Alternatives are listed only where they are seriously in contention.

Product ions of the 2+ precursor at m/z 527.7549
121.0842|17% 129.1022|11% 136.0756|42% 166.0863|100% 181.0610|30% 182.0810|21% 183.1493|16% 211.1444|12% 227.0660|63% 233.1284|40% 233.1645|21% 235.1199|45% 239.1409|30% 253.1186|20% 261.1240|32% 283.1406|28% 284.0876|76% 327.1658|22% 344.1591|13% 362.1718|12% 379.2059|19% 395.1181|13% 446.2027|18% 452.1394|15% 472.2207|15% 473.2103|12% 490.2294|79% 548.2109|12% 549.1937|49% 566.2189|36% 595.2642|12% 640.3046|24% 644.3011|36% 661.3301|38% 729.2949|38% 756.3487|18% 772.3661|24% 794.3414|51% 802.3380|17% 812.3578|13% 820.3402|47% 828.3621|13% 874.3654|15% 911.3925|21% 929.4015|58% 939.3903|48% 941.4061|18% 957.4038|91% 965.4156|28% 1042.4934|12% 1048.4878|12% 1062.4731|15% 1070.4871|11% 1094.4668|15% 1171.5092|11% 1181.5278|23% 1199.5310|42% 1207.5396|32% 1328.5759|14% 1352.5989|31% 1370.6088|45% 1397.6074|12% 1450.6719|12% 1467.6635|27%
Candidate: LFDNADGRF
Chance of being right: 98%
Elemental formula: C47H67N13O15; Matched intensity: 19%; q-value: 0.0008
Labelled peaks: {"y1": 166.09, "a2": 233.16, "y5++": 283.14, "y3": 379.21, "b4-H2O": 472.22, "b4-NH3": 473.21, "b4": 490.23, "y7": 794.34, "y8": 941.41}
Likely co-fragmented peptide: HPYM[Oxidation]FQHIEESF (3+), giving b2 235.12, y2 253.12, b6 820.34, b7 957.40, b8 1070.49, b9 1199.53, b10 1328.58

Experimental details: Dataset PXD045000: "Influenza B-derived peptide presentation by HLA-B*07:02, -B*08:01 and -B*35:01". Biological source: Homo sapiens. Sample details: strain: C1R.B*35:01; material: B-lymphoblastoid cells; genotype: transfected with HLA-B*35:01; treatment: uninfected; extract: HLA class I peptides immunopurified with W6/32 antibody; fraction: pool 8. A protease was not used on the sample before the peptides were measured. Instrument of acquisition: Q Exactive.